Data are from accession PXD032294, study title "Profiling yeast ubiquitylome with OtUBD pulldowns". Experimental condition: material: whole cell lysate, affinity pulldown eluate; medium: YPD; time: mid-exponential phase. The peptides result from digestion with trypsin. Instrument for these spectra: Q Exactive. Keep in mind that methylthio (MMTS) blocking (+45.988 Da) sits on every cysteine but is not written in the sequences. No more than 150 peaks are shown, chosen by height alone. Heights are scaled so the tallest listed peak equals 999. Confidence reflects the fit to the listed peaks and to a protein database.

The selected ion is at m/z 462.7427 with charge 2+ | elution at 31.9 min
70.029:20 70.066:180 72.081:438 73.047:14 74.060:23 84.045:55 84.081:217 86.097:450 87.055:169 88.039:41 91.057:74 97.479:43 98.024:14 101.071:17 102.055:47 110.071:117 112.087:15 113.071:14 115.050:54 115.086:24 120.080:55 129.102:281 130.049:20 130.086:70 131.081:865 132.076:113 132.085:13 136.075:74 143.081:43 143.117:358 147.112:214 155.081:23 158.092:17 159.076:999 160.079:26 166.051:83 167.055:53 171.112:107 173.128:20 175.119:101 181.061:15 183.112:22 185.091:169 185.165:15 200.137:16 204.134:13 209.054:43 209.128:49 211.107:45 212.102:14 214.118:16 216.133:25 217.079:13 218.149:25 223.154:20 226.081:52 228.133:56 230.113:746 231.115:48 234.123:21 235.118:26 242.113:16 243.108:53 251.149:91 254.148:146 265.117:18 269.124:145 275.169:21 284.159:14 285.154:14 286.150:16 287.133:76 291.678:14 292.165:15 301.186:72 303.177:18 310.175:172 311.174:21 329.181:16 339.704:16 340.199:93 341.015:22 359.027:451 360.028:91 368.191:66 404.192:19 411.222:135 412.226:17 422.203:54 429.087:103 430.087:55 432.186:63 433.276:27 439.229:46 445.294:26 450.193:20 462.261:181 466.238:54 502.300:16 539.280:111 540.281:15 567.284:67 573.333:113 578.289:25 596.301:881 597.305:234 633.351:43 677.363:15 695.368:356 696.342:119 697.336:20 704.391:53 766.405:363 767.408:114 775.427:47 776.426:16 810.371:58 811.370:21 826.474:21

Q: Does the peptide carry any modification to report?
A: Negative.

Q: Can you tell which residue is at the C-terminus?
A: Lysine [K].

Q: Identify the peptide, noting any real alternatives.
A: SAAVGGATYK
Confidence: very strong
Not ruled out: nothing close

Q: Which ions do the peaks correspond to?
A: 159.076 -> b2 | 596.301 -> y6 | 131.081 -> a2 | 230.113 -> b3 | 72.081 -> immonium V | 766.405 -> y8 | 143.117 -> internal AV-CO | 695.368 -> y7 | 129.102 -> y1-H2O | 597.305 -> y6 M+1 | 84.081 -> immonium K-NH3 | 147.112 -> y1 | 310.175 -> y2 | 87.055 -> internal GG-CO | 411.222 -> y3 | 767.408 -> y8 M+1 | 539.280 -> y5 | 171.112 -> internal AV | 287.133 -> internal GGAT | 136.075 -> immonium Y | 301.186 -> a4 | 130.086 -> y1-NH3 | 368.191 -> b5-H2O | 228.133 -> internal AVG | 115.050 -> internal GG | 231.115 -> b3 M+1 | 143.081 -> internal AA | 160.079 -> b2 M+1 | 578.289 -> y6-H2O | 115.086 -> internal AA-CO | 74.060 -> immonium T | 265.117 -> internal TY | 412.226 -> y3 M+1 | 329.181 -> b4 | 214.118 -> internal VGG | 677.363 -> y7-H2O | 292.165 -> y2-H2O | 540.281 -> y5 M+1 | 212.102 -> b3-H2O | 285.154 -> internal AVGG | 132.085 -> a2 M+1